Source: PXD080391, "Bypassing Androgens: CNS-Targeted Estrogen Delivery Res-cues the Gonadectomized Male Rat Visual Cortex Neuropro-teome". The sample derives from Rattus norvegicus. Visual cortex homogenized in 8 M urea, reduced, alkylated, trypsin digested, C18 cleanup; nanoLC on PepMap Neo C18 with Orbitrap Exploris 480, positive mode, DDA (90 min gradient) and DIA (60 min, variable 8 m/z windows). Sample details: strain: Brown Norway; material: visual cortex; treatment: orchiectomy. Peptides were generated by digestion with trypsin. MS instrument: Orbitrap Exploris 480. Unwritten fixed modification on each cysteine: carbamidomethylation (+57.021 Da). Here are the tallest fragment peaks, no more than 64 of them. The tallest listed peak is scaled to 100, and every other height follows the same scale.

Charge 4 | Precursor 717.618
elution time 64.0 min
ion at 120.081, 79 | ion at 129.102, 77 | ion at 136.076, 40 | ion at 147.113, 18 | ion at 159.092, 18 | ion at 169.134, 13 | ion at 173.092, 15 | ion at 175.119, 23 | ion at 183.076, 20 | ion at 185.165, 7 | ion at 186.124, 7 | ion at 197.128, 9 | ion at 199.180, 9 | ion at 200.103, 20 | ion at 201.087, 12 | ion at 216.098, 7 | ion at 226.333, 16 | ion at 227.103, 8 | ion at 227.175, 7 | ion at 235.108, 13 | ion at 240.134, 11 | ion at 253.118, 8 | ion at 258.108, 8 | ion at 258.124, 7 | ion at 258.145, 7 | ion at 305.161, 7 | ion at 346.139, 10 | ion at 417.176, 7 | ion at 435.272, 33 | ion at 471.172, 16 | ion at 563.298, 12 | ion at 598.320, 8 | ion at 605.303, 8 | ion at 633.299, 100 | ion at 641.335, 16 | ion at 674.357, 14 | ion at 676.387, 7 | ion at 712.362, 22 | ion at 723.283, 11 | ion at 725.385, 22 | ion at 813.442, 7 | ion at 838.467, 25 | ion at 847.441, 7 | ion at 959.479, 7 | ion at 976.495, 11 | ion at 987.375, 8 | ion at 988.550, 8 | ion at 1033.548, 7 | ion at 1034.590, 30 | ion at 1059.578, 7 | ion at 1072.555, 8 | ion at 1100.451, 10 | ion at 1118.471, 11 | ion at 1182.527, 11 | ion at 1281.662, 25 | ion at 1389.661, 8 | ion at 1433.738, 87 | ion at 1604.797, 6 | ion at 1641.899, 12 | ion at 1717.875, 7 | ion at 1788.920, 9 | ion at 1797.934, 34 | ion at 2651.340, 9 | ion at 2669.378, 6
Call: AQQEAWVEKPSFGKPLEEHLMISGR
Confidence: high, 90%
Next best: none in contention
Monoisotopic mass: 2866.4436 Da | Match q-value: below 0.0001 | Protein: Rho GTPase-activating protein 44 (Arhgap44, F1LQX4) | Position in protein: 242-266 | Neutral mass: 2866.443 Da
Ion assignments:
120.081 → F immonium
159.092 → W immonium
175.119 → y1
183.076 → b2-NH3
200.103 → b2
240.134 → ISG-H2O internal
258.145 → ISG internal
563.298 → y5
641.335 → y11++
676.387 → y6
725.385 → y13-NH3++
813.442 → y7
847.441 → y22+++
1281.662 → y11
1797.934 → y16
2651.340 → y23-NH3